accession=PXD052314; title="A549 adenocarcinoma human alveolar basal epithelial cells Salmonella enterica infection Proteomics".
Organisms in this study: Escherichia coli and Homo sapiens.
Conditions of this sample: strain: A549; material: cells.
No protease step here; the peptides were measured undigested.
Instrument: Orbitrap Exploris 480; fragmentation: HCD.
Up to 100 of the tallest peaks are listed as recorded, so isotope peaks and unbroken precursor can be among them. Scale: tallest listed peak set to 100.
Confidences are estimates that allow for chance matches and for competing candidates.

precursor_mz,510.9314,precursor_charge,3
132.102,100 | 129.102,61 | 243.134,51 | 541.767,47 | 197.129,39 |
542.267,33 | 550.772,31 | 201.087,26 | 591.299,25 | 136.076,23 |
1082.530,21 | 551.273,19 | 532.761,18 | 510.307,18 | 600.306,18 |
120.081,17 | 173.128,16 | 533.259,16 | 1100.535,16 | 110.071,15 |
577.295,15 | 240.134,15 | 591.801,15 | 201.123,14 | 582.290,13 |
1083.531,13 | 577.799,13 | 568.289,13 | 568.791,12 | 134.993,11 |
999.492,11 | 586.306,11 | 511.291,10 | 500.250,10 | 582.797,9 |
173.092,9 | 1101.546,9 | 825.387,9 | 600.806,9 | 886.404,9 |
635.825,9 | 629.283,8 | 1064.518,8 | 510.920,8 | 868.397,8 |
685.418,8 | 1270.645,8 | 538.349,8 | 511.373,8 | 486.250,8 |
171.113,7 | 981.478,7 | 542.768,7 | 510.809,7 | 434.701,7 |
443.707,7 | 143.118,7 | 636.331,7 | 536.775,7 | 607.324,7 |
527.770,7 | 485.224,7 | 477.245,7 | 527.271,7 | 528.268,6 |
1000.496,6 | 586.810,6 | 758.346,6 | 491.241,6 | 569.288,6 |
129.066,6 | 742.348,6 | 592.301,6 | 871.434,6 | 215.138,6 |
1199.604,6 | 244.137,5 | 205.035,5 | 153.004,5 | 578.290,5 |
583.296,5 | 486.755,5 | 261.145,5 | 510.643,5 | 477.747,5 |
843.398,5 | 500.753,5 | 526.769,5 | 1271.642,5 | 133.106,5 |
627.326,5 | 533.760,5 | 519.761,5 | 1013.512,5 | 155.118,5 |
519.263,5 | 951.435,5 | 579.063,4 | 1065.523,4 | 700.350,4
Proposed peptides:
  EKAYHEQLTVAEI: 0.99
Molecular formula: C68H107N17O23
Calculated mass: 1529.7726 Da
Cleavages seen: 7 of 12
Precursor neutral mass: 1529.772 Da
Order not fixed by the main ion series: E1-E6
Peak identities:
110.071 imm H
132.102 y1
133.106 y1 isotope
136.076 imm Y
143.118 int. VA-CO
171.113 int. VA
173.092 int. AE-CO
173.128 int. TV-CO
197.129 int. LT-H2O
201.087 int. AE
201.123 int. TV
215.138 int. LT
240.134 b2-H2O
243.134 y2-H2O
244.137 y2-H2O isotope
261.145 y2
434.701 b7-H2O++
443.707 b7++
491.241 b8-H2O++
500.250 b8++
500.753 b8++ isotope
541.767 b9-H2O++
542.267 b9-H2O++ isotope
542.768 b9-H2O++ 2nd isotope
550.772 b9++
551.273 b9++ isotope
591.299 b10-H2O++
591.801 b10-H2O++ isotope
592.301 b10-H2O++ 2nd isotope
600.306 b10++
600.806 b10++ isotope
635.825 b11++
636.331 b11++ isotope
700.350 b12++
758.346 b6
868.397 b7-H2O
886.404 b7
981.478 b8-H2O
999.492 b8
1000.496 b8 isotope
1082.530 b9-H2O
1083.531 b9-H2O isotope
1100.535 b9
1101.546 b9 isotope
1199.604 b10
1270.645 b11
1271.642 b11 isotope